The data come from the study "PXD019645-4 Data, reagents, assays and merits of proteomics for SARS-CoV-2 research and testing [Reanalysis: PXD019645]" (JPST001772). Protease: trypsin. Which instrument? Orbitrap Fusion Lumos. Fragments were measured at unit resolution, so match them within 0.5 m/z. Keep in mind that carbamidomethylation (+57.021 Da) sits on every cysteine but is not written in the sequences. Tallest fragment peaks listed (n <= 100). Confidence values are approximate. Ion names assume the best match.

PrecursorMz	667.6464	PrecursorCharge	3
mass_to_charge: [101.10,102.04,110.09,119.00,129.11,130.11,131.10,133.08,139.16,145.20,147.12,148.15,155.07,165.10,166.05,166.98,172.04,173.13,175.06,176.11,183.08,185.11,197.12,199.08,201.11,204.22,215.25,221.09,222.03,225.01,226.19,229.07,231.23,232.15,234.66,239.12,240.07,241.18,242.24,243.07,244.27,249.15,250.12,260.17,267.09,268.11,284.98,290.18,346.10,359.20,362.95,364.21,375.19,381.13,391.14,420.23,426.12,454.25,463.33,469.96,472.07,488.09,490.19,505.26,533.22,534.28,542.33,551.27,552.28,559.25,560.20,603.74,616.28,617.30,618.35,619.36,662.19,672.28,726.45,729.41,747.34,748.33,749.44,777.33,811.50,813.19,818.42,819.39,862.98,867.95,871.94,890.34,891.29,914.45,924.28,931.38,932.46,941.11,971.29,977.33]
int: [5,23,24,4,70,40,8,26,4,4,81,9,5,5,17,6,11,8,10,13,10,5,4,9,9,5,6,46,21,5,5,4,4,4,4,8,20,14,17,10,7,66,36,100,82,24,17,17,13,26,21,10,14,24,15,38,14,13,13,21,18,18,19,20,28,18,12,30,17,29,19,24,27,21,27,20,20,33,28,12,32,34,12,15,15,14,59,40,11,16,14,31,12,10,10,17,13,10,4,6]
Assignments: 260.17 [y(2)], 267.09 [b(2)], 147.12 [y(1)], 129.11 [y(1)-H2O], 818.42 [y(7)], 819.39 [y(7) M+1], 747.34 [y(6)], 551.27 [b(5)], 533.22 [b(5)-H2O], 618.35 [y(5)], 381.13 [b(3)], 110.09 [immonium H], 102.04 [a(1)], 490.19 [y(4)], 867.95 [y(15)++], 375.19 [y(3)], 729.41 [y(6)-H2O], 239.12 [a(2)]
What it could be:
  EHNGLTCEELAEKDDIK (very strong, 99%)
PTMs: only the fixed ones | Chemical formula: C82H133N23O33S | Monoisotopic mass: 1999.9157 Da | Precursor mass error: +0.8 ppm | Explained intensity: 35% | Backbone bonds with an ion: 10 of 16 | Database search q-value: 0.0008 | Precursor neutral mass: 1999.917 Da